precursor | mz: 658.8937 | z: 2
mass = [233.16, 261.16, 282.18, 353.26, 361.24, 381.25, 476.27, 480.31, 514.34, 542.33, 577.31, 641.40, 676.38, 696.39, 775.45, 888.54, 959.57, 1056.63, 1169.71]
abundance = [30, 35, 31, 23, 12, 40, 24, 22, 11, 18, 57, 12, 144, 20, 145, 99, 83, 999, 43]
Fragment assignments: 361.24 is y3 | 476.27 is y4 | 577.31 is y5 | 676.38 is y6 | 775.45 is y7 | 888.54 is y8 | 959.57 is y9 | 1056.63 is y10 | 1169.71 is y11 | 261.16 is b2 | 542.33 is b5 | 641.40 is b6 | 233.16 is a2 | 514.34 is a5 | 282.18 is int. LPA | 381.25 is int. PALV
Candidates:
  FLPALVVTDTLK (0.99)
Calculated monoisotopic mass: 1315.7751 Da
Matched intensity: 96%
Backbone bonds with an ion: 9 of 11
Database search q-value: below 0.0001
Source protein: Alpha-2-macroglobulin domain protein (Amuc_1565, B2ULJ9)
Protein positions: 1564-1575
Neutral mass: 1315.773 Da

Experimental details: The sample material stems from Akkermansia muciniphila ATCC BAA-835. Cell pellets lysed in 8 M urea, reduced, FASP alkylation and trypsin digestion, C18 ZipTip desalting; nanoElute C18 (25 cm Aurora) separation on a timsTOF Pro in positive DDA-PASEF mode; spectral counting (NSAF) quantification. Sample conditions: strain: ATCC BAA-835; treatment: monoculture; medium: BHI base medium; material: cell pellet; time: 24 h. Protease used: trypsin. The instrument used was timsTOF Pro.